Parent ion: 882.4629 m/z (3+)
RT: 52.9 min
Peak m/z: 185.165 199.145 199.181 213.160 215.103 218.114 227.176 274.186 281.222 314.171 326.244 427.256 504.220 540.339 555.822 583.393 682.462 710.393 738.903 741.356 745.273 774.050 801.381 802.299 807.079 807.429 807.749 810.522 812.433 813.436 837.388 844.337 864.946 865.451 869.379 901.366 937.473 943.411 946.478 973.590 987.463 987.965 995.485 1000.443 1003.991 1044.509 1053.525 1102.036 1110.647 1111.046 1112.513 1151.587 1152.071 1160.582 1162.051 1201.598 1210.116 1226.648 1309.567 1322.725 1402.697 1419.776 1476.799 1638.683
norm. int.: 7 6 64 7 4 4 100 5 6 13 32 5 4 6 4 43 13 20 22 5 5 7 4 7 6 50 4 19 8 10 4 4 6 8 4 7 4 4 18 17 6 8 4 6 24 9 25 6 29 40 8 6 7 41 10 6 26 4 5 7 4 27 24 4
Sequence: LLVVDVDYDHGPPDHYQVPLVVR - confident
PTMs: none
Theoretical neutral mass: 2644.3649 Da
Bonds covered: 17 of 22
Organism: Frankia alni
Measured neutral mass: 2644.367 Da
Fragment assignments: {"185.165": "internal LV-CO", "199.145": "internal VV", "199.181": "a2", "213.160": "internal LV", "215.103": "internal VD", "227.176": "b2", "274.186": "y2", "314.171": "internal VVD", "326.244": "b3", "427.256": "internal LVVD", "540.339": "b5", "555.822": "y9^2+", "583.393": "y5", "682.462": "y6", "710.393": "y12^2+", "738.903": "y13^2+", "774.050": "y20^3+", "807.079": "y21^3+", "807.429": "y14^2+", "810.522": "y7", "864.946": "y15^2+", "865.451": "y15^2+ isotope", "937.473": "y16-H2O^2+", "946.478": "y16^2+", "973.590": "y8", "995.485": "y17-NH3^2+", "1003.991": "y17^2+", "1053.525": "y18^2+", "1102.036": "y19-H2O^2+", "1110.647": "y9", "1111.046": "y19^2+", "1160.582": "y20^2+", "1201.598": "y21-NH3^2+", "1210.116": "y21^2+", "1322.725": "y11", "1402.697": "b13-H2O", "1419.776": "y12", "1476.799": "y13"}

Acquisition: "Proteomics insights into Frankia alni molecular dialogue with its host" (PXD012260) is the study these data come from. Sample organism: Frankia alni ACN14a. Sample details: strain: ACN14a. enzyme=trypsin. Instrument = Q Exactive.